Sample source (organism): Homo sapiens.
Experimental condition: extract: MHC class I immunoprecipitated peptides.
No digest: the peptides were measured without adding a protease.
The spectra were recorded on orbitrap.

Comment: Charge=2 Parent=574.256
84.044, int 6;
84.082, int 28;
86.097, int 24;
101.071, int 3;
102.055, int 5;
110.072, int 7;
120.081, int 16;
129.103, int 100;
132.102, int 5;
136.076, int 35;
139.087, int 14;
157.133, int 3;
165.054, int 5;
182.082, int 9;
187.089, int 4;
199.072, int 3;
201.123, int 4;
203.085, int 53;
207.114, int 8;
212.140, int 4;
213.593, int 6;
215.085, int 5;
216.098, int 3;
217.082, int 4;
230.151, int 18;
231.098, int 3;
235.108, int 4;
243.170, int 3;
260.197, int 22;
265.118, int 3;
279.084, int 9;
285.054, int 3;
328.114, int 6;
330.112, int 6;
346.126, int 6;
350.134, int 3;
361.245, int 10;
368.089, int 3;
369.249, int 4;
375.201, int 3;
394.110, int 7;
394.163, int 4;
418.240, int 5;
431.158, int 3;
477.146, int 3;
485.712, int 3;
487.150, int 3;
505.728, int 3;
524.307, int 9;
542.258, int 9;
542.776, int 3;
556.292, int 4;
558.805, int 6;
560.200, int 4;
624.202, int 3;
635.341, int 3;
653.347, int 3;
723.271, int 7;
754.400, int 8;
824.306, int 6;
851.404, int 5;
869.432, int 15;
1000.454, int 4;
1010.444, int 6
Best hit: M(ox)MDTEYTKL, 0.80; alternatively MM(ox)DTEYTKL, 0.20
Localization is not certain.
Protein's organism: Homo sapiens
Observed mass: 1146.497 Da
Assigned peaks for the first candidate:
84.044, int 6 E-H2O immonium;
84.082, int 28 K-NH3 immonium;
86.097, int 24 L/I immonium;
101.071, int 3 none;
102.055, int 5 E immonium;
110.072, int 7 none;
120.081, int 16 none;
129.103, int 100 none;
132.102, int 5 y1;
136.076, int 35 Y immonium;
139.087, int 14 none;
157.133, int 3 none;
165.054, int 5 none;
182.082, int 9 none;
187.089, int 4 none;
199.072, int 3 none;
201.123, int 4 none;
203.085, int 53 none;
207.114, int 8 none;
212.140, int 4 none;
213.593, int 6 none;
215.085, int 5 b2-CH4SO;
216.098, int 3 none;
217.082, int 4 none;
230.151, int 18 none;
231.098, int 3 none;
235.108, int 4 none;
243.170, int 3 y2-NH3;
260.197, int 22 y2;
265.118, int 3 none;
279.084, int 9 b2;
285.054, int 3 none;
328.114, int 6 DTE-H2O internal;
330.112, int 6 b3-CH4SO;
346.126, int 6 DTE internal;
350.134, int 3 none;
361.245, int 10 y3;
368.089, int 3 none;
369.249, int 4 none;
375.201, int 3 none;
394.110, int 7 b3;
394.163, int 4 TEY internal;
418.240, int 5 none;
431.158, int 3 b4-CH4SO;
477.146, int 3 b4-H2O;
485.712, int 3 none;
487.150, int 3 none;
505.728, int 3 none;
524.307, int 9 y4;
542.258, int 9 p-CH4SO^2;
542.776, int 3 none;
556.292, int 4 none;
558.805, int 6 none;
560.200, int 4 b5-CH4SO;
624.202, int 3 b5;
635.341, int 3 y5-H2O;
653.347, int 3 y5;
723.271, int 7 b6-CH4SO;
754.400, int 8 y6;
824.306, int 6 none;
851.404, int 5 none;
869.432, int 15 y7;
1000.454, int 4 none;
1010.444, int 6 none